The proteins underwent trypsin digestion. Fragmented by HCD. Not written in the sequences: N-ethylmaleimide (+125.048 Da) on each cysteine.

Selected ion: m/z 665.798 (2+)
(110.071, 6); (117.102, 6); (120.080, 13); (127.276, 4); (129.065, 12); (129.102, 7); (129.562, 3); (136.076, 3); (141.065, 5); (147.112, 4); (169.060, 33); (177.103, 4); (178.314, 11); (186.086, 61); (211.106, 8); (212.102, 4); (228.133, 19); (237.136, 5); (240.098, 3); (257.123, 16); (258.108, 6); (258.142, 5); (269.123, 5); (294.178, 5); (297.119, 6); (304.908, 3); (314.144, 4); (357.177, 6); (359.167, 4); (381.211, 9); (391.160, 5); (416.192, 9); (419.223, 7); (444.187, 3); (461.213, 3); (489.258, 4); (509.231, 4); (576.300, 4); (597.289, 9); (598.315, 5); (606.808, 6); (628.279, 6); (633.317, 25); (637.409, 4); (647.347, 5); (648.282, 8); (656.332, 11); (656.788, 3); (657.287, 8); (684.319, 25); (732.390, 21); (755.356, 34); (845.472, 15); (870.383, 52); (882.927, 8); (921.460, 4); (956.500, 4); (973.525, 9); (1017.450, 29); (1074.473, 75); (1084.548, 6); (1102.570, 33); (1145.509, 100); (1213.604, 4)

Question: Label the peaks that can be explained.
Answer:
m/z 120.080: imm. F
m/z 129.065: AG internal
m/z 129.102: y1-H2O
m/z 147.112: y1
m/z 169.060: b2-NH3
m/z 186.086: b2
m/z 240.098: b3-NH3
m/z 257.123: b3
m/z 294.178: y2
m/z 297.119: b4-NH3
m/z 314.144: b4
m/z 381.211: y3
m/z 391.160: AGFD internal
m/z 444.187: b5-NH3
m/z 461.213: b5
m/z 509.231: y9++
m/z 597.289: y5
m/z 628.279: y12-H2O++
m/z 656.788: precursor-H2O++
m/z 657.287: precursor-NH3++
m/z 684.319: y6
m/z 755.356: y7
m/z 870.383: y8
m/z 1017.450: y9
m/z 1074.473: y10
m/z 1145.509: y11

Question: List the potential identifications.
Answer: GQAGFDASSESFK
Match confidence: firm, 99%